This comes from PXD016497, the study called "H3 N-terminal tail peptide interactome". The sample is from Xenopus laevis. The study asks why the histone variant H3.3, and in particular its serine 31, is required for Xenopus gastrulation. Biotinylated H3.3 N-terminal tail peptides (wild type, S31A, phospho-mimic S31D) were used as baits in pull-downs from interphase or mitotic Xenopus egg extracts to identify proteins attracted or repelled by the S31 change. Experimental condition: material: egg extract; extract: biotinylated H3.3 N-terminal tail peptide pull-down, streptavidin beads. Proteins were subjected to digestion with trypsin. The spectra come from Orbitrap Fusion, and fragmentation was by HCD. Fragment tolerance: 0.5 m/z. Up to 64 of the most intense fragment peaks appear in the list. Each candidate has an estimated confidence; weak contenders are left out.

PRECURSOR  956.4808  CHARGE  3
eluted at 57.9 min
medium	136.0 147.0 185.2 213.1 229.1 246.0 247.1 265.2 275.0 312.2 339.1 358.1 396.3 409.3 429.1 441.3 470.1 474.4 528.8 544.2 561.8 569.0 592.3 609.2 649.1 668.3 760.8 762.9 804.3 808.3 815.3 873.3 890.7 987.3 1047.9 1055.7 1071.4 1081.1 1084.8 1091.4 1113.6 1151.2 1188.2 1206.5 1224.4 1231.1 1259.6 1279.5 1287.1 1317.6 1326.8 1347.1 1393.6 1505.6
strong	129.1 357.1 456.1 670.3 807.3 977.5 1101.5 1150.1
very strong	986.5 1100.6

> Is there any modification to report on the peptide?
The answer is no.

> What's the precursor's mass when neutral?
2866.421 Da, calculated as (m/z − 1.00728) × 3.

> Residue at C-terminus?
Lysine (K)

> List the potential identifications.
{"VEQVLVPMPEHSELEIDDHPVAQQK": "secure"}

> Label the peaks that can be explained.
1100.6  y19 2+
986.5  y17 2+
1150.1  y20 2+
357.1  b3
670.3  y6
456.1  b4
807.3  y7
977.5  y17-H2O 2+
229.1  b2
1091.4  y19-H2O 2+ or b19-NH3 2+
1279.5  y11
1206.5  y21 2+
808.3  y7 M+1
358.1  b3 M+1
339.1  b3-H2O
561.8  b10 2+
147.0  y1
873.3  y15 2+
668.3  b6
1259.6  b11
275.0  y2
474.4  y4

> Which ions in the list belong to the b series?
b2, b3, b4, b6, b10 and b11.

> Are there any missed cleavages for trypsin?
There are none.

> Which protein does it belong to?
Uncharacterized protein LOC735156 isoform X1 (dlgap5.L, A0A8J1LF02), residues 440 to 464 (other genes whose proteins hold it: 1).

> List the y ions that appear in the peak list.
y1, y2, y4, y6, y7, y11, y15, y17, y19, y20 and y21.